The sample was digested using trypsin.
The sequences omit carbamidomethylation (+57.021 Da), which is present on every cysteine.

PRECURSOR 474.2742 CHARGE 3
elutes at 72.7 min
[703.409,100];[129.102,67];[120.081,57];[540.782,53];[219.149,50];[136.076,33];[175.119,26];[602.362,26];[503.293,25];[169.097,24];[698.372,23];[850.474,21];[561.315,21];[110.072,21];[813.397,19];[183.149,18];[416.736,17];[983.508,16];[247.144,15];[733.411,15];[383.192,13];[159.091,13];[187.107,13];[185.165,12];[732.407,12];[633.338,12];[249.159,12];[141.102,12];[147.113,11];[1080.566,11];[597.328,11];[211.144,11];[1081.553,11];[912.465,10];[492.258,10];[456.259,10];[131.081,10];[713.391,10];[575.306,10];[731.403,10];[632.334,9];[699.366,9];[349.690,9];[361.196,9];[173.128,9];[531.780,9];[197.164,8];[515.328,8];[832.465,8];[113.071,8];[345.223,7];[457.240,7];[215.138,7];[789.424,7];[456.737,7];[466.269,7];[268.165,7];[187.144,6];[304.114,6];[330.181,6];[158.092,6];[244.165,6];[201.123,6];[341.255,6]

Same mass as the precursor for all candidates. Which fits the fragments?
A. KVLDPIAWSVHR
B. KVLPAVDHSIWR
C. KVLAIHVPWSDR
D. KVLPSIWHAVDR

B. Matched b and y ion counts: 5 for A, 14 for B, 5 for C and 7 for D.

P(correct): 99%
Labelled peaks: 110.072 imm. H, 158.092 y1-NH3, 159.091 imm. W, 175.119 y1, 211.144 b2-NH3, 268.165 int PAV, 341.255 b3, 349.690 y5++, 361.196 y2, 383.192 int PAVD, 456.737 y7++, 457.240 y7++ M+1, 492.258 y8++, 531.780 y9-H2O++, 540.782 y9++, 561.315 y4, 597.328 y10++, 698.372 y5, 813.397 y6, 912.465 y7, 983.508 y8, 1080.566 y9